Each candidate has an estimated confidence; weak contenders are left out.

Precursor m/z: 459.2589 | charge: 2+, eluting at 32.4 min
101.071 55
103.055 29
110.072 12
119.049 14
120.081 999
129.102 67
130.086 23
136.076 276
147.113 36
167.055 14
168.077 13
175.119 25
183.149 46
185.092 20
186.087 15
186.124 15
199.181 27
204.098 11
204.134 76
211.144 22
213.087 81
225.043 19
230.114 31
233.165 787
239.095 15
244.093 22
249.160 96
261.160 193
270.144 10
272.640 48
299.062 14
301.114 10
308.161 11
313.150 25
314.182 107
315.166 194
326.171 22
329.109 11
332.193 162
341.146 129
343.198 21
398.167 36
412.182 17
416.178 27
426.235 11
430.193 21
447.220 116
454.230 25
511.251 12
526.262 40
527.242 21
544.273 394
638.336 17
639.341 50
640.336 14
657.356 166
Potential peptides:
#1 FILPDQGK (prob. 99%)
PTMs: none
Molecular formula: C43H68N10O12
Mass error: +1.6 ppm
Bonds covered: 6 of 7
Observed mass: 916.503 Da
Specificity: one end was not made by the enzyme
Annotation: 120.081 [immonium F], 233.165 [a2], 544.273 [y5], 315.166 [y3-NH3], 261.160 [b2], 657.356 [y6], 332.193 [y3], 341.146 [internal PDQ], 447.220 [y4], 314.182 [y3-H2O], 213.087 [internal PD], 204.134 [y2], 129.102 [y1-H2O], 101.071 [immonium Q], 639.341 [y6-H2O], 272.640 [y5^2+], 183.149 [internal LP-CO], 526.262 [y5-H2O], 147.113 [y1], 398.167 [internal PDQG], 454.230 [internal LPDQ], 130.086 [y1-NH3], 326.171 [internal LPD], 211.144 [internal LP], 244.093 [internal DQ], 527.242 [y5-NH3], 430.193 [y4-NH3], 185.092 [internal PD-CO], 186.124 [y2-H2O], 186.087 [internal QG], 640.336 [y6-NH3], 301.114 [internal DQG]

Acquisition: Sampled organism(s): Equus caballus. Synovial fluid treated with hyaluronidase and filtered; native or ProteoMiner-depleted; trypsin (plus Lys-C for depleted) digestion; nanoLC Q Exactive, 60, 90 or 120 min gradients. The sample: material: synovial fluid; extract: native (no depletion). The enzyme used for digestion was trypsin. Instrument | Q Exactive.